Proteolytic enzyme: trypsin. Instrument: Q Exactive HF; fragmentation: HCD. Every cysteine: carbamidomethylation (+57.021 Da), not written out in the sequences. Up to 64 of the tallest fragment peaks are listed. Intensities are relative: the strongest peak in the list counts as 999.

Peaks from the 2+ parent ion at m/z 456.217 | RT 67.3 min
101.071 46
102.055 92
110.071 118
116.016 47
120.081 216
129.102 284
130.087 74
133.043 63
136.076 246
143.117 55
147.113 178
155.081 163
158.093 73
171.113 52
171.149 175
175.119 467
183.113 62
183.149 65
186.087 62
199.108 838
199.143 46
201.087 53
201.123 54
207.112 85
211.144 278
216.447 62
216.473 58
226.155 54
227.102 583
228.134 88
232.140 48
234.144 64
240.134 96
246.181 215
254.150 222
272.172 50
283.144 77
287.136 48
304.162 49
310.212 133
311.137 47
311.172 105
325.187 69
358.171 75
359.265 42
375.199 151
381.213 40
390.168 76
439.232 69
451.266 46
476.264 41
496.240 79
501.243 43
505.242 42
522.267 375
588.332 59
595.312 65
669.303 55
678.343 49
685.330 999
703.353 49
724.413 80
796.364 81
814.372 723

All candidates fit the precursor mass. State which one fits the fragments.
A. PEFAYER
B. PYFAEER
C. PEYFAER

PEYFAER, labeled C.

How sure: very high
Annotated peaks: {"102.055": "immonium E", "120.081": "immonium F", "136.076": "immonium Y", "158.093": "y1-NH3", "175.119": "y1", "199.108": "a2", "201.087": "internal AE", "227.102": "b2", "283.144": "internal YF-CO", "287.136": "y2-NH3", "304.162": "y2", "311.137": "internal YF", "358.171": "y3-NH3", "375.199": "y3", "390.168": "b3", "505.242": "y4-NH3", "522.267": "y4", "685.330": "y5", "796.364": "y6-H2O", "814.372": "y6"}